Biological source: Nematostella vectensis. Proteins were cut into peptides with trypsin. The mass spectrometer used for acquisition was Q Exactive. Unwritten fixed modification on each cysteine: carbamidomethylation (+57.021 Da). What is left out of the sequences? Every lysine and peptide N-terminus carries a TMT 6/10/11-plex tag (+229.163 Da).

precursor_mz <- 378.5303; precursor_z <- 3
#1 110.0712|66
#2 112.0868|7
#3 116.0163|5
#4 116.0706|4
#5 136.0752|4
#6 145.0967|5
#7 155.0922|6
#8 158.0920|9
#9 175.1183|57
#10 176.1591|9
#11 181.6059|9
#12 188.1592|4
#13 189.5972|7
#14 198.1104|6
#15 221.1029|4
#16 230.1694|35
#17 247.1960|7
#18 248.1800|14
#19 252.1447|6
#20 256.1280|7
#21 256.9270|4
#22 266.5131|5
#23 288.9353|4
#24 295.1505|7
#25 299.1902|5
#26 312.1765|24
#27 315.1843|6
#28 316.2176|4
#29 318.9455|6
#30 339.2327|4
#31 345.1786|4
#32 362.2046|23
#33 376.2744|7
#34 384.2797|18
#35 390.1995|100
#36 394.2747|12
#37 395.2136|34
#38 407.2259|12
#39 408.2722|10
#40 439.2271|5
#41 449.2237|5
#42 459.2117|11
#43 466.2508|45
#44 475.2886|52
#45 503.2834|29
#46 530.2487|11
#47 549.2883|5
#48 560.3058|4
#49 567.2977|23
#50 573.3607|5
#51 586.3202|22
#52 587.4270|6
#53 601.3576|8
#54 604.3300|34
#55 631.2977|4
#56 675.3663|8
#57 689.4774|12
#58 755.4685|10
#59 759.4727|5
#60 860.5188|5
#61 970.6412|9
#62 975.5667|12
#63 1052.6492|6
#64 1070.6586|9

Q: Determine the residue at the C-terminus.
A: R, arginine.

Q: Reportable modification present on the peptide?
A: Yes. Modification entry: oxidation on M5.

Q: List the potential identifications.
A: {"CITAM(+15.99)HR": "99%"}

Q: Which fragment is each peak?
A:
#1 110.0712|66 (H immonium)
#2 112.0868|7 (R-NH3 immonium)
#3 116.0163|5 (n/a)
#4 116.0706|4 (n/a)
#5 136.0752|4 (n/a)
#6 145.0967|5 (n/a)
#7 155.0922|6 (n/a)
#8 158.0920|9 (y1-NH3)
#9 175.1183|57 (y1)
#10 176.1591|9 (n/a)
#11 181.6059|9 (n/a)
#12 188.1592|4 (n/a)
#13 189.5972|7 (n/a)
#14 198.1104|6 (n/a)
#15 221.1029|4 (n/a)
#16 230.1694|35 (intact tag)
#17 247.1960|7 (n/a)
#18 248.1800|14 (n/a)
#19 252.1447|6 (n/a)
#20 256.1280|7 (n/a)
#21 256.9270|4 (n/a)
#22 266.5131|5 (n/a)
#23 288.9353|4 (n/a)
#24 295.1505|7 (y2-NH3)
#25 299.1902|5 (n/a)
#26 312.1765|24 (y2)
#27 315.1843|6 (n/a)
#28 316.2176|4 (n/a)
#29 318.9455|6 (n/a)
#30 339.2327|4 (n/a)
#31 345.1786|4 (n/a)
#32 362.2046|23 (a1)
#33 376.2744|7 (n/a)
#34 384.2797|18 (n/a)
#35 390.1995|100 (b1)
#36 394.2747|12 (n/a)
#37 395.2136|34 (y3-CH4SO)
#38 407.2259|12 (n/a)
#39 408.2722|10 (n/a)
#40 439.2271|5 (n/a)
#41 449.2237|5 (n/a)
#42 459.2117|11 (y3)
#43 466.2508|45 (y4-CH4SO)
#44 475.2886|52 (a2)
#45 503.2834|29 (b2)
#46 530.2487|11 (y4)
#47 549.2883|5 (n/a)
#48 560.3058|4 (n/a)
#49 567.2977|23 (y5-CH4SO)
#50 573.3607|5 (n/a)
#51 586.3202|22 (b3-H2O)
#52 587.4270|6 (n/a)
#53 601.3576|8 (n/a)
#54 604.3300|34 (b3)
#55 631.2977|4 (y5)
#56 675.3663|8 (b4)
#57 689.4774|12 (n/a)
#58 755.4685|10 (n/a)
#59 759.4727|5 (n/a)
#60 860.5188|5 (n/a)
#61 970.6412|9 (n/a)
#62 975.5667|12 (n/a)
#63 1052.6492|6 (n/a)
#64 1070.6586|9 (n/a)